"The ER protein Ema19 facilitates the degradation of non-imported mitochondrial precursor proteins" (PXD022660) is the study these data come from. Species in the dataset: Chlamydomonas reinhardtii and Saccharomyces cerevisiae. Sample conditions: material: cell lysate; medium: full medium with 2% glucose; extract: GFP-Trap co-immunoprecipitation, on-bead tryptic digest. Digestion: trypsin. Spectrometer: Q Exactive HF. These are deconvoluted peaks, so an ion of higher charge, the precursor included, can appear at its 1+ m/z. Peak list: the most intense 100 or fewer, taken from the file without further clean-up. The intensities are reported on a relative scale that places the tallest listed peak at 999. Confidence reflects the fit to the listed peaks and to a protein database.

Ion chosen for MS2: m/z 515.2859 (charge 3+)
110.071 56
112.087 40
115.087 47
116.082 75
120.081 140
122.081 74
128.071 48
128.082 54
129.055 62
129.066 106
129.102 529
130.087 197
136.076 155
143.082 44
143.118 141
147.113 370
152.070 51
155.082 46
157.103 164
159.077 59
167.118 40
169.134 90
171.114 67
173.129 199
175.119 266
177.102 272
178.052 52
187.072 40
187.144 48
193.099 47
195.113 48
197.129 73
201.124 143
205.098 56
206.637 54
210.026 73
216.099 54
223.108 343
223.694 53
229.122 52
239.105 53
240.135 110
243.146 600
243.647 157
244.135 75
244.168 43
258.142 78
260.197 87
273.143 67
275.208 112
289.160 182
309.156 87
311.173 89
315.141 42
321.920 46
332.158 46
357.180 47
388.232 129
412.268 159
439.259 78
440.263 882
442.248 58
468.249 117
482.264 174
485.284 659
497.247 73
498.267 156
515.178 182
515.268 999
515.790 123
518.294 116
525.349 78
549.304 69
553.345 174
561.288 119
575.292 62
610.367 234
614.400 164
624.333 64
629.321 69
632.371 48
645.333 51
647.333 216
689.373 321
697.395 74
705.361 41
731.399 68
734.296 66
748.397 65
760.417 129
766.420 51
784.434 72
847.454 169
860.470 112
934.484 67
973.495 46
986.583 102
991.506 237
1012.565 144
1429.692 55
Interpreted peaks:
- 147.113: y1
- 275.208: y2
- 518.294: y4
- 647.333: y5
- 760.417: y6
- 847.454: y7
- 934.484: y8
- 991.506: y9
- 440.263: b4
- 553.345: b5
- 610.367: b6
- 697.395: b7
- 784.434: b8
- 129.102: y1-H2O
- 130.087: y1-NH3
- 629.321: y5-H2O
- 973.495: y9-H2O
- 766.420: b8-H2O
- 412.268: a4
- 525.349: a5
- 357.180: int LEN
- 112.087: immonium R-NH3
Best hit: RSPVIGSSLENEKK
Est. probability: 99%
Mods: none
Calculated mass: 1542.8366 Da
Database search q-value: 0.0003
Protein match: Purine-cytosine permease FCY2 (FCY2, P17064)
Location: 17-30
Protein's organism: Saccharomyces cerevisiae
Neutral mass: 1542.836 Da
Residues whose order the peaks leave open: R1-V4, N11-E12